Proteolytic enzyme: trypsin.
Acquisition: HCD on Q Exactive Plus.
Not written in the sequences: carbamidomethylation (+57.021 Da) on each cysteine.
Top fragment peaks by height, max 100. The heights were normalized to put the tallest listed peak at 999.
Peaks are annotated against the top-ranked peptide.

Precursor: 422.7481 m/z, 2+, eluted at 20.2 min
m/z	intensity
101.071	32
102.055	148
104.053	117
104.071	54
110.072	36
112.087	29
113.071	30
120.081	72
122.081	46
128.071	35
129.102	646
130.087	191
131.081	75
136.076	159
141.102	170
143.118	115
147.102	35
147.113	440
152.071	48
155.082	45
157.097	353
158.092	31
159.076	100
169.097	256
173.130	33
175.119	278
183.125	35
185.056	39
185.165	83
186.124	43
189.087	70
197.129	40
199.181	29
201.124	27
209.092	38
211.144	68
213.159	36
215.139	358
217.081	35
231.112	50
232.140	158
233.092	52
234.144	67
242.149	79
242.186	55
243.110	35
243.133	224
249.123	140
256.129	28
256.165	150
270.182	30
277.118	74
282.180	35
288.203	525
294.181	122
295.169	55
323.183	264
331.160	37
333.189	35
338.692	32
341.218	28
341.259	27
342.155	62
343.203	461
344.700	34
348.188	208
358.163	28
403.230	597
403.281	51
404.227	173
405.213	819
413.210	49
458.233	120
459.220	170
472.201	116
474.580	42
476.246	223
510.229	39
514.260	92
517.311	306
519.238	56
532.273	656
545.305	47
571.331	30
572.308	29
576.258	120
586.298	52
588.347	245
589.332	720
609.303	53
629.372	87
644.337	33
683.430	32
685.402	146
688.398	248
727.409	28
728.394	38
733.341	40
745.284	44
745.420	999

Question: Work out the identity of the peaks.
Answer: 147.11 (y1) | 234.14 (y2) | 348.19 (y3) | 476.25 (y4) | 589.33 (y5) | 295.17 (y5^2) | 688.40 (y6) | 344.70 (y6^2) | 745.42 (y7) | 157.10 (b2) | 256.17 (b3) | 130.09 (y1-17) | 331.16 (y3-17) | 458.23 (y4-18) | 459.22 (y4-17) | 572.31 (y5-17) | 727.41 (y7-18) | 728.39 (y7-17) | 129.10 (a2) | 270.18 (internal GVL) | 341.22 (internal VLQ) | 101.07 (immonium Q)

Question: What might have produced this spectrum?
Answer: VGVLQNSK
Posterior probability: 0.99

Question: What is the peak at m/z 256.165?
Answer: The annotation at m/z 256.165 is b3, which stands for the first 3 residues (VGV), charge 1+.

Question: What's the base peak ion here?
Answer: The peak at m/z 745.420 comes from y7, that is, the last 7 residues (GVLQNSK), charge 1+.